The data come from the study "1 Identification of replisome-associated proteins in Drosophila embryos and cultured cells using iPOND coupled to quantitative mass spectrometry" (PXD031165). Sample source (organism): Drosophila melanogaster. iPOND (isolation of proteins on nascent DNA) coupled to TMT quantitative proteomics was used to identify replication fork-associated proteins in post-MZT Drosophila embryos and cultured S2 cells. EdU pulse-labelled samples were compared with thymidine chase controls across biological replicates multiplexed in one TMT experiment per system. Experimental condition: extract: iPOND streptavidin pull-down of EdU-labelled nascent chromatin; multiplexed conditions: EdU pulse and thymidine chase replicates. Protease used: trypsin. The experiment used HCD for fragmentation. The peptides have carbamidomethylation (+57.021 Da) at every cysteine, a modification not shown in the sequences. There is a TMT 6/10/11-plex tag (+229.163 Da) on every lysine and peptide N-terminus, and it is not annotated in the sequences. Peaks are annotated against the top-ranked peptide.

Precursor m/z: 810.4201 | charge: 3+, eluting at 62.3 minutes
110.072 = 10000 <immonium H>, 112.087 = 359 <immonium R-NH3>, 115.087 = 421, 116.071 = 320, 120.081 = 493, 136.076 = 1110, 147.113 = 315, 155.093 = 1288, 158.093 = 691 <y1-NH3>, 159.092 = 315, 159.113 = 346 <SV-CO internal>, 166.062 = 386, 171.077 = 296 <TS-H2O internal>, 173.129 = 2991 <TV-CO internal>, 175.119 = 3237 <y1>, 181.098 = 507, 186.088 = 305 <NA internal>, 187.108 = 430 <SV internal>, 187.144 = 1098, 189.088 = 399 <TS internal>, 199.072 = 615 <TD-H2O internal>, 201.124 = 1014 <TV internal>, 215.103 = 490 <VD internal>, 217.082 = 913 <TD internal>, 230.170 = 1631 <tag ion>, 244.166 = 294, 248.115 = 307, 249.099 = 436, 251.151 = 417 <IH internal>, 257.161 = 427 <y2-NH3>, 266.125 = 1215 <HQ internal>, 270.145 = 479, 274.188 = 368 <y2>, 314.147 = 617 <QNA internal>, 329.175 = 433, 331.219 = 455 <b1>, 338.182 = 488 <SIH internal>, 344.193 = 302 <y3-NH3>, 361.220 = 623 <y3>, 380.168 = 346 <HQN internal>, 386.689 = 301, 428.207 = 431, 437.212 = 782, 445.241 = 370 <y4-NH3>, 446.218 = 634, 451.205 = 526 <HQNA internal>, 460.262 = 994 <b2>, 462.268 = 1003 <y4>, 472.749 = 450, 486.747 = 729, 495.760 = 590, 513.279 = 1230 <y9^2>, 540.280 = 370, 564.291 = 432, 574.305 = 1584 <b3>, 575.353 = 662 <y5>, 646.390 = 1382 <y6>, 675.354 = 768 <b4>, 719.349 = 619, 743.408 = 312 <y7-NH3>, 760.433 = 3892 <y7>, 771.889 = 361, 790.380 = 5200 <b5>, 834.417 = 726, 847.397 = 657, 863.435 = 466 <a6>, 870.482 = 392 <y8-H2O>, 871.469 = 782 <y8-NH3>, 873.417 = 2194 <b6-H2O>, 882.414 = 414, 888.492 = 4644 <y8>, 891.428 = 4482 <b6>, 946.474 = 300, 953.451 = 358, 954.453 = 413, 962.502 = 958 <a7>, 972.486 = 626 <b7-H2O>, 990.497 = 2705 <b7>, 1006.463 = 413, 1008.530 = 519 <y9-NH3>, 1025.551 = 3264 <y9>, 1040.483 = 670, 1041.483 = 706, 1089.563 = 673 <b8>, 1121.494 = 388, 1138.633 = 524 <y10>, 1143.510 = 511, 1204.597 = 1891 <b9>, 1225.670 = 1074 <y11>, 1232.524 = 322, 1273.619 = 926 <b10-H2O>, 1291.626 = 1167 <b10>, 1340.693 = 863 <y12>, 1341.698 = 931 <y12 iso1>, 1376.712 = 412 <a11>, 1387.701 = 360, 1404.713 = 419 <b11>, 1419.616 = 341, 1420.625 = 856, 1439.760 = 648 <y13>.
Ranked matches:
1. TENTDTVVDSIHQNAITSVR [firm]
Modified residues: only the fixed ones
Molecular formula: C98[13C]4H170N29[15N]O38
Calculated mass: 2428.2397 Da
Precursor error: -0.5 ppm
Share of listed intensity explained: 78%
Bonds covered: 19 of 19
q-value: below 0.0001
Species: Drosophila melanogaster
Neutral mass: 2428.238 Da
Order not shown by the fragments: none